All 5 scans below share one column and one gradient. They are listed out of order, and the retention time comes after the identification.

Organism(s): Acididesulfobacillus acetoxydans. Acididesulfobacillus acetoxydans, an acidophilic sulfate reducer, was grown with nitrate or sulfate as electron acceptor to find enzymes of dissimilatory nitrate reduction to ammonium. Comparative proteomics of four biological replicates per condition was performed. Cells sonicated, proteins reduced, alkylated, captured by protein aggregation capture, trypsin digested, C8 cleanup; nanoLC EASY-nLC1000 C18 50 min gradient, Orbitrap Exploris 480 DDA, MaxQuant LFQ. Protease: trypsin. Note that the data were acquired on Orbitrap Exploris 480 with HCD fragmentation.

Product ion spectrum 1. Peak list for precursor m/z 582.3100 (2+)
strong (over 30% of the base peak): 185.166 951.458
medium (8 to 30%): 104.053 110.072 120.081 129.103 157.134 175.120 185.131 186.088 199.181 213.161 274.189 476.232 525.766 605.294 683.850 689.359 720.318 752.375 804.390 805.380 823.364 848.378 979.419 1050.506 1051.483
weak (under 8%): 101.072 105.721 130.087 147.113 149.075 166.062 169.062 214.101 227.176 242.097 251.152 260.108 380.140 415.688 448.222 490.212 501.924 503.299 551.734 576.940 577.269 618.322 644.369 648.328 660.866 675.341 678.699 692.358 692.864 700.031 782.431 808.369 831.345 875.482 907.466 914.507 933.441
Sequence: IVFDADRAEK
Confidence in the match: 99%
Matched peaks: y(1) (147.113); y(4) (503.299); y(5) (618.322); y(6) (689.359); y(7) (804.390); y(8) (951.458); y(8)^2 (476.232); y(9)^2 (525.766); b(2) (213.161); y(1)-18 (129.103); y(1)-17 (130.087); y(8)-18 (933.441); a(2) (185.166); F immonium (120.081)
Looks chimeric with: LAMQDSEDVR (2+), giving y(1) (175.120); b(2) (185.131); y(2) (274.189); y(5) (605.294); y(6) (720.318); y(7) (848.378); y(8) (979.419)
Retention time: 12.2 min

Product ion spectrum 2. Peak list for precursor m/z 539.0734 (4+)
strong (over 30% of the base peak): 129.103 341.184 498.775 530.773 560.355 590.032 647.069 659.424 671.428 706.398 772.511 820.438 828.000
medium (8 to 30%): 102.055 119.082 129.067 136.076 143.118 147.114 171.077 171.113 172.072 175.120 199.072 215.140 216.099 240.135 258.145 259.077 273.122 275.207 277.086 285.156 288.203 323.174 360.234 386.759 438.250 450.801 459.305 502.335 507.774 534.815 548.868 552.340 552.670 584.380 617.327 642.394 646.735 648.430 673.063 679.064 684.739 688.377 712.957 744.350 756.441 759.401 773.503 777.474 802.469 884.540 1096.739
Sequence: TNGLLTEEKAPVKLVTVGRK
Confidence in the match: 99%
Matched peaks: y(1) (147.114); y(3) (360.234); y(4) (459.305); y(5) (560.355); y(6) (659.424); y(7) (772.511); y(7)^2 (386.759); y(8)^2 (450.801); y(10) (1096.739); y(10)^2 (548.868); y(11)^2 (584.380); y(12)^2 (648.430); y(13)^2 (712.957); y(14)^2 (777.474); y(15)^2 (828.000); y(15)^3 (552.340); y(16)^2 (884.540); y(16)^3 (590.032); y(18)^3 (646.735); y(19)^3 (684.739); b(2) (216.099); b(3) (273.122); y(1)-18 (129.103); y(6)-17 (642.394); b(2)-17 (199.072); parent-17^4 (534.815); int. GL-28 (143.118); int. GL (171.113); int. NG (172.072); int. LT (215.140); int. EK-18 (240.135); int. EK (258.145); int. NGL (285.156); E immonium (102.055); y(15)^3 isotope (552.670); y(18)^3 isotope (647.069)
Retention time: 18.6 min

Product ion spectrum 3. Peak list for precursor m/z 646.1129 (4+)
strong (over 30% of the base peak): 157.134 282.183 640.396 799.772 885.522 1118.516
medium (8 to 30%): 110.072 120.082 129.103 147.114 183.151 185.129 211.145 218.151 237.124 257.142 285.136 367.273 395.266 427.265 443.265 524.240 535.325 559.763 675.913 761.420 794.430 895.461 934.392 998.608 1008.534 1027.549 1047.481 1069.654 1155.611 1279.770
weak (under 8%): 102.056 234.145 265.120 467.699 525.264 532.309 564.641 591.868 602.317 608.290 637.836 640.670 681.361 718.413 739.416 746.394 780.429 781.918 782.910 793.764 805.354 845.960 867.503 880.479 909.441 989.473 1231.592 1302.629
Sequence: AIDEGRFAEEIAPLAIPQKKGEAK
Confidence in the match: 99%
Matched peaks: y(1) (147.114); y(2) (218.151); y(5) (532.309); y(8) (885.522); y(8)^2 (443.265); y(9) (998.608); y(10) (1069.654); y(10)^2 (535.325); y(11)^2 (591.868); y(12) (1279.770); y(12)^2 (640.396); y(12)^3 (427.265); y(13)^2 (675.913); y(20)^3 (718.413); y(21)^3 (761.420); y(22)^3 (799.772); b(2) (185.129); b(9) (989.473); b(10) (1118.516); b(10)^2 (559.763); b(11) (1231.592); b(12) (1302.629); y(1)-18 (129.103); y(8)-18 (867.503); a(2) (157.134); int. PL-28 (183.151); int. PL (211.145); int. IAP (282.183); int. IAPL (395.266); E immonium (102.056); F immonium (120.082)
Looks chimeric with: HFLDVGVGSFSK (2+), giving y(2) (234.145); b(2) (285.136); y(7) (681.361); y(8) (780.429); y(9) (895.461); y(11) (1155.611)
Retention time: 25.5 min

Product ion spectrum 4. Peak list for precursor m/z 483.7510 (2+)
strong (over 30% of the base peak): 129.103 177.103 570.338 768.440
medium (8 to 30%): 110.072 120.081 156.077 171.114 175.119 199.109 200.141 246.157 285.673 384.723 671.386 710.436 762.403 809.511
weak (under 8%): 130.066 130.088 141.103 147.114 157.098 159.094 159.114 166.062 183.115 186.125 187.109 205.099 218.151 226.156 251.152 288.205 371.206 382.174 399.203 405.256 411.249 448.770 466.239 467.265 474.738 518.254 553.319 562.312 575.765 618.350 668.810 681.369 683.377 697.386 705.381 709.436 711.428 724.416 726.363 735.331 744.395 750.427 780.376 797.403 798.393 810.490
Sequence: GFGSTADIAK
Confidence in the match: 99%
Matched peaks: y(1) (147.114); y(2) (218.151); y(6) (618.350); y(7) (705.381); y(8) (762.403); b(2) (205.099); y(1)-18 (129.103); y(1)-17 (130.088); y(2)-18 (200.141); y(8)-18 (744.395); a(2) (177.103); F immonium (120.081)
Retention time: 13.6 min

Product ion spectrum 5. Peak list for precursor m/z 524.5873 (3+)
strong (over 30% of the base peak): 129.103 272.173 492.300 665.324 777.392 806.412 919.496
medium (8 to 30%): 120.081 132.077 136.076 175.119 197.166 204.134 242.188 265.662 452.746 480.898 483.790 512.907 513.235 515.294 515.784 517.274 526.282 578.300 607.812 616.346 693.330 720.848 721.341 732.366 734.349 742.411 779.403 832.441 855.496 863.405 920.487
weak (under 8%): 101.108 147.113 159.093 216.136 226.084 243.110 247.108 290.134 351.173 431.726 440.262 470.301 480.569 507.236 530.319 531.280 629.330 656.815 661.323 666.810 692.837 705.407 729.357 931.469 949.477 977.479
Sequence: NQDYFMKDAAGRR
Confidence in the match: 99%
Matched peaks: y(1) (175.119); y(5) (530.319); y(5)^2 (265.662); y(8)^2 (452.746); y(9)^2 (526.282); y(10)^2 (607.812); y(11)^2 (665.324); y(12)^2 (729.357); b(2) (243.110); y(9)-18^2 (517.274); y(11)-17^2 (656.815); y(12)-17^2 (720.848); b(2)-17 (226.084); K immonium (101.108); F immonium (120.081); Y immonium (136.076)
Looks chimeric with: KLIDNLM(ox)GK (2+), giving y(1) (147.113); y(2) (204.134); b(2) (242.188); y(3) (351.173); b(4) (470.301); y(5) (578.300); y(6) (693.330); y(7) (806.412); y(8) (919.496)
Retention time: 12.3 min